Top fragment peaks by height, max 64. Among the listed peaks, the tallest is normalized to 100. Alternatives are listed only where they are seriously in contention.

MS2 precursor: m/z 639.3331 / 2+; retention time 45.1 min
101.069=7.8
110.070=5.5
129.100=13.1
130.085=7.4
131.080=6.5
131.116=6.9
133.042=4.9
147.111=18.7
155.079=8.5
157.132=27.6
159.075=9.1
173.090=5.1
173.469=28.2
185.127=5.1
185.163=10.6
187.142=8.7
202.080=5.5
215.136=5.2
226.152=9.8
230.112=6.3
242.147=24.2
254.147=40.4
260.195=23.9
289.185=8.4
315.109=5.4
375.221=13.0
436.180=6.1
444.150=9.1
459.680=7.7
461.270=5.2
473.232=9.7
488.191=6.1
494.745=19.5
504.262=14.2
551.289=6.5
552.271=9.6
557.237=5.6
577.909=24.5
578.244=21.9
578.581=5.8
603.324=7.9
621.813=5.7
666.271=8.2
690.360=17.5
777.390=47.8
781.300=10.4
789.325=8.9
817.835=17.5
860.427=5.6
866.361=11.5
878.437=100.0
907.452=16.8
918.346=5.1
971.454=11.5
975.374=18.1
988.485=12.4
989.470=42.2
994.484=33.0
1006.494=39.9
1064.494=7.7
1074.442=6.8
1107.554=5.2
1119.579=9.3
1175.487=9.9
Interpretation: GTIQTSSVEDLK - high, 99%
Precursor error: +0.5 ppm
Matched intensity: 55%
Bond coverage: 10 of 11
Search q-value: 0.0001
Observed mass: 1276.652 Da
Order taken from the database: G1-T2
Peak labels:
ion	m/z
y8	878.437
y7	777.390
y9-NH3	989.470
b3-H2O	254.147
y9	1006.494
IQ internal	242.147
y2	260.195
y9-H2O²⁺	494.745
y1	147.111
y6	690.360
y4	504.262
y1-H2O	129.100
y3	375.221
y9-H2O	988.485
y10	1119.579
b2	159.075
TI-CO internal	187.142
y5	603.324
Q immonium	101.069
y1-NH3	130.085
y10-H2O²⁺	551.289
a2	131.080
QT internal	230.112
y8-H2O	860.427
TI internal	215.136
Likely interfering peptide: AIPGC(cam)ELTVGHDTEC(cam)EK, 3+, precursor 639.29. Ions: b2 185.127, y3 436.180, y5 666.271, y6 781.300, y7 918.346, y8 975.374, y9 1074.442, y10 1175.487

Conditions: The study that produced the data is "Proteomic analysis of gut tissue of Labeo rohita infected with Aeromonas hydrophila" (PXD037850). The sample was obtained from Labeo rohita. The sample: material: intestine tissue; treatment: vehicle (PBS injection); time: 48 hours post infection. For digestion, trypsin was used. Instrument = Orbitrap Fusion; fragmentation = HCD.